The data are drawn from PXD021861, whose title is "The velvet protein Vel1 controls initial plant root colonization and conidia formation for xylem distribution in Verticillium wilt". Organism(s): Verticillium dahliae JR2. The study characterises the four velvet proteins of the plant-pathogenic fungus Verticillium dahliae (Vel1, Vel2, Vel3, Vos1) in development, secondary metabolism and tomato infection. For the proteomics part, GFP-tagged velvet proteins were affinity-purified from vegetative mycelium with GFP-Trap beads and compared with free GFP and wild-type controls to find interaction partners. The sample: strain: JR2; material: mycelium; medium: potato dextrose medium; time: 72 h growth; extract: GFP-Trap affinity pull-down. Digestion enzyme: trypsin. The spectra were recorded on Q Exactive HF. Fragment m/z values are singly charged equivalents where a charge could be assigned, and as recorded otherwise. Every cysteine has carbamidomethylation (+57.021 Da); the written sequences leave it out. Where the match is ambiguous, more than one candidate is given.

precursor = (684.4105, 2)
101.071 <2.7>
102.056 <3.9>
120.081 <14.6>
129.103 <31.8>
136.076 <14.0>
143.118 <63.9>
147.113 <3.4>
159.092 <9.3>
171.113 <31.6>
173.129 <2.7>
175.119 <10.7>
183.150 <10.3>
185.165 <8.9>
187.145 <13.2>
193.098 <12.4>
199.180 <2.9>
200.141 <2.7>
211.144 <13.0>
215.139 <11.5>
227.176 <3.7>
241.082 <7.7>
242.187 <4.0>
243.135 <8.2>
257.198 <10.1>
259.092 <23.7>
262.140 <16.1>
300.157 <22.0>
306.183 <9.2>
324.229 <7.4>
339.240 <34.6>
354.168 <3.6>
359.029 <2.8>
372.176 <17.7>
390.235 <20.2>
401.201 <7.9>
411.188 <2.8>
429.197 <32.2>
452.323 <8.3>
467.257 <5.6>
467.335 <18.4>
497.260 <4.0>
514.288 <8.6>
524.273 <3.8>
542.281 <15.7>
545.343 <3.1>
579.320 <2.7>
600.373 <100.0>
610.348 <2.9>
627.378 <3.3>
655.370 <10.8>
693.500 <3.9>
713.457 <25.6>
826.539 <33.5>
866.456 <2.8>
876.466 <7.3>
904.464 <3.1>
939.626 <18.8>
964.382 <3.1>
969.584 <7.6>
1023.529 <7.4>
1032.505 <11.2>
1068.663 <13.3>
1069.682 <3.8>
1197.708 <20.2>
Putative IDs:
1) GIEEILLPLKKD (near certain)
Modified residues: none; Formula: C63H110N14O19; Theoretical neutral mass: 1366.8072 Da; Precursor error: -0.5 ppm; Explained intensity: 75%; Backbone bonds with an ion: 8 of 11; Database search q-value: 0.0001; Order not shown by the fragments: G1-I2, P8-L9, K11-D12
Assignments: 262.140 (y2), 390.235 (y3), 600.373 (y5), 713.457 (y6), 826.539 (y7), 939.626 (y8), 1068.663 (y9), 1197.708 (y10), 171.113 (b2), 300.157 (b3), 429.197 (b4), 542.281 (b5), 655.370 (b6), 411.188 (b4-H2O), 524.273 (b5-H2O), 143.118 (a2), 401.201 (a4), 514.288 (a5), 183.150 (internal-LP-CO), 199.180 (internal-IL-CO), 211.144 (internal-LP), 215.139 (internal-IE-CO), 227.176 (internal-IL), 241.082 (internal-EE-H2O), 242.187 (internal-LK), 243.135 (internal-IE), 257.198 (internal-KK), 259.092 (internal-EE), 324.229 (internal-LLP), 339.240 (internal-PLK), 354.168 (internal-IEE-H2O), 372.176 (internal-IEE), 452.323 (internal-LPLK), 467.335 (internal-PLKK), 102.056 (immonium E)